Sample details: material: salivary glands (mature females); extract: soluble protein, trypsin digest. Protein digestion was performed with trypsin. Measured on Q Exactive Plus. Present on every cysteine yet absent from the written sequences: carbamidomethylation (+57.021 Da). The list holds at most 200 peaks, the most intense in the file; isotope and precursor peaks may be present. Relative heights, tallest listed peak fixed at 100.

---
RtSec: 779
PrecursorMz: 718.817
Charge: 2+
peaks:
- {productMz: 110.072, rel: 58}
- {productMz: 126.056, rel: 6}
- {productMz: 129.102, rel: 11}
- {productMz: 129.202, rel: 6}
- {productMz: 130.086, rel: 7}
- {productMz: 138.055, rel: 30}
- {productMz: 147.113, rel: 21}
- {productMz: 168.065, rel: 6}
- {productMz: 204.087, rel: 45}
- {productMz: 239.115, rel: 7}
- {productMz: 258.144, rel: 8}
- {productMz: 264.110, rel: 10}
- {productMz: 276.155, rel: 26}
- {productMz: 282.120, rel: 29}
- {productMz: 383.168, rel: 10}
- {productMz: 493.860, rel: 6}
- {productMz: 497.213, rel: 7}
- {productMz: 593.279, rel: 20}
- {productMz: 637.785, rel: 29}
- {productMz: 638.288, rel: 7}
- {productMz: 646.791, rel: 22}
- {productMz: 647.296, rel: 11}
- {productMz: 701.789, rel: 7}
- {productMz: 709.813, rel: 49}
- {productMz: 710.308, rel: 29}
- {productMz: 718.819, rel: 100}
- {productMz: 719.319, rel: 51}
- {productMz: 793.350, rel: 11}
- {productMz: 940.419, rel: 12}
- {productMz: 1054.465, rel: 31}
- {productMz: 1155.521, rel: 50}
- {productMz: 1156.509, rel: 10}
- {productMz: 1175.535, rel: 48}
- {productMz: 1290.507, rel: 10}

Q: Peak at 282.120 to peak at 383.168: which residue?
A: For a gap of 101.048, the match is threonine (T), with residue mass 101.048.

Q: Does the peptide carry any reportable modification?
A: Nope.

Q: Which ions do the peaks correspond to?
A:
ion	m/z
immonium H	110.072
y1-H2O+	129.102
y1-NH3+	130.086
y1+	147.113
HT internal	239.115
y2-H2O+	258.144
b3-H2O+	264.110
y2+	276.155
b3+	282.120
b4+	383.168
b5+	497.213
y5+	593.279
y11-H2O++	637.785
y11-H2O++ isotope	638.288
y11++	646.791
y11++ isotope	647.296
p-H2O++	709.813
p-H2O++ isotope	710.308
p++	718.819
p++ isotope	719.319
y7+	793.350
y8+	940.419
y9+	1054.465
y10+	1155.521
b12+	1290.507

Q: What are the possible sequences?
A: SGHTNFAESTEEK (99%)

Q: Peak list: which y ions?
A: y1, y2, y5, y7, y8, y9, y10 and y11.

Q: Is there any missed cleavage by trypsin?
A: Missed cleavages: none.

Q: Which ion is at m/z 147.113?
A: Peak at m/z 147.113, assigned y1+: the last residue (K), charge 1+.